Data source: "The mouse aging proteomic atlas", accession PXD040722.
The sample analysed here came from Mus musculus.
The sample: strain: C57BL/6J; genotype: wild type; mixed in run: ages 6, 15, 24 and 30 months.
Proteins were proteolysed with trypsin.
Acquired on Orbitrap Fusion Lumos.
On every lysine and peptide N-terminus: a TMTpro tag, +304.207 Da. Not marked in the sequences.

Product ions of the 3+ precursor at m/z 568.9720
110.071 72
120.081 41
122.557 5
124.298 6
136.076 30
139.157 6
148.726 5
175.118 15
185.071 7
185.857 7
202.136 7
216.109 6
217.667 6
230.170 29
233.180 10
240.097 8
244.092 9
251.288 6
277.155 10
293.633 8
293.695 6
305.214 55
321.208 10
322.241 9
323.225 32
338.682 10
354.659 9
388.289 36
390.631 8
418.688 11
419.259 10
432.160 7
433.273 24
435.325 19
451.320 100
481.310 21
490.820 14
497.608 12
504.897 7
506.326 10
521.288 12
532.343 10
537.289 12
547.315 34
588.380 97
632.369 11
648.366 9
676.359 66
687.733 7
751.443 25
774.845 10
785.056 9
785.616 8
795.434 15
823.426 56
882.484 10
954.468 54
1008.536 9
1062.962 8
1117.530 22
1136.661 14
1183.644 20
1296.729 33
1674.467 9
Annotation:
451.320 → y1 +K
588.380 → y2 +H
751.443 → y3 +Y
882.484 → y4 +M
433.273 → b1 +Q
547.315 → b2 +N
676.359 → b3 +E
823.426 → b4 +F
954.468 → b5 +M
1117.530 → b6 +Y
648.366 → a3
795.434 → a4
244.092 → int NE
110.071 → H immonium
120.081 → F immonium
136.076 → Y immonium
305.214 → tag ion
Putative peptide: QNEFMYHK
Probability correct: 99%
Could also be: nothing close
PTMs: only the fixed ones | Elemental formula: C65[13C]14H119N15[15N]4O20S | Calculated mass: 1703.8951 Da | Share of listed intensity explained: 57%